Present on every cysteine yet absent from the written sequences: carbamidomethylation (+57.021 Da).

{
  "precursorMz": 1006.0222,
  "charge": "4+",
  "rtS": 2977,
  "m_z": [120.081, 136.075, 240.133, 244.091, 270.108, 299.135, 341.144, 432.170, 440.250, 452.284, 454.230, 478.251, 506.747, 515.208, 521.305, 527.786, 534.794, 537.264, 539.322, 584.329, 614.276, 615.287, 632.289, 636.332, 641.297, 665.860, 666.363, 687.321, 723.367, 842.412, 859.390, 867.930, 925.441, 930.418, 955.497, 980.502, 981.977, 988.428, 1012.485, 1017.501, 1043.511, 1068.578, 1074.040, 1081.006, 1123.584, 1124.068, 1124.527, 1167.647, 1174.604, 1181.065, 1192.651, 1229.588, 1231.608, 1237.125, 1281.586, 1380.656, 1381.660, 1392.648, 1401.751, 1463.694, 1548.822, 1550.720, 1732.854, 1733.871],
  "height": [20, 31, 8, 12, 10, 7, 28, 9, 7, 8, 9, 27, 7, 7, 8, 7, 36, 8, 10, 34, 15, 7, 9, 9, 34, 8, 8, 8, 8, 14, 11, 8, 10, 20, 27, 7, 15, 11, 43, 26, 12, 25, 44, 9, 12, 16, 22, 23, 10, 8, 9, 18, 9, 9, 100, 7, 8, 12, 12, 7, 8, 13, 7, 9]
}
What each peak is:
immonium F	120.08
immonium Y	136.08
PAA internal	240.13
DQ internal	244.09
PGD internal	270.11
PDQ internal	341.14
PAALV internal	452.28
PDQL internal	454.23
b8^2	478.25
y9^2	506.75
b9^2	534.79
b10^2	584.33
b5	615.29
y12-H2O^2	632.29
y12^2	641.30
b11^2	665.86
b11^2 isotope	666.36
y6	687.32
b7	842.41
b8	955.50
y9	1012.49
b9	1068.58
b10	1167.65
y24^2	1237.13
y12	1281.59
y13	1380.66
y13 isotope	1381.66
b12	1401.75
b13	1548.82
y17	1732.85
y17 isotope	1733.87
Call: TFQHTVQLLVYAFPDQLTVSPAALVPGDPEVACTAHK
Probability correct: 0.90
PTMs: only the fixed ones
Molecular formula: C183H282N46O54S
Monoisotopic mass: 4020.0455 Da
Bond coverage: 13 of 36
Protein match: Mucosal addressin cell adhesion molecule 1 (MADCAM1, Q13477)
Organism: Homo sapiens

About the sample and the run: The sample is from Homo sapiens. Fragmented using HCD.